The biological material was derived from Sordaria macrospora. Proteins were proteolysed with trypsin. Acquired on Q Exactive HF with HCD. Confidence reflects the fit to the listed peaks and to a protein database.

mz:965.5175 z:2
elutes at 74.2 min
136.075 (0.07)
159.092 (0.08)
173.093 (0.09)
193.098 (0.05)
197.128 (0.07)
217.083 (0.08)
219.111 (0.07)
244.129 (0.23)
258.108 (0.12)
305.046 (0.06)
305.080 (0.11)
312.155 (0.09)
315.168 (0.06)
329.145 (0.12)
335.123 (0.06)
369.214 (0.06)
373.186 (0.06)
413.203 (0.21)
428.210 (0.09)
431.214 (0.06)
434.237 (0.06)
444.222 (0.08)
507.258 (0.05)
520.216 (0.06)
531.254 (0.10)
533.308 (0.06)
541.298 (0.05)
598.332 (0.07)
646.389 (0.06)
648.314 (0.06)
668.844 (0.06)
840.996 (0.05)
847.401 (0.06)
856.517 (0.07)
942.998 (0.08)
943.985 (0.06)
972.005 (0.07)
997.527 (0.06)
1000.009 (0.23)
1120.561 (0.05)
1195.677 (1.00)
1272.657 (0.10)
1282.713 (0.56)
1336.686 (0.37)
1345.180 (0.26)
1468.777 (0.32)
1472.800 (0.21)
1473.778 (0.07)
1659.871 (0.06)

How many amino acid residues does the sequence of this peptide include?
The peptide has 19 residues.

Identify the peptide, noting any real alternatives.
TAAFAWSPGANPLLVTGTR - 99%

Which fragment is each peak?
159.092 = imm. W, 173.093 = b2, 219.111 = internal AF, 244.129 = b3, 373.186 = b4-H2O, 434.237 = y4, 444.222 = b5-H2O, 533.308 = y5, 541.298 = y11-NH3++, 646.389 = y6, 648.314 = b6, 856.517 = y8, 1195.677 = y12, 1282.713 = y13, 1468.777 = y14

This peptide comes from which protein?
Protein transport protein SEC31 (SMACR_06728, A0A8S8ZL78), residues 10 to 28.

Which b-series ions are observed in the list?
b2, b3 and b6.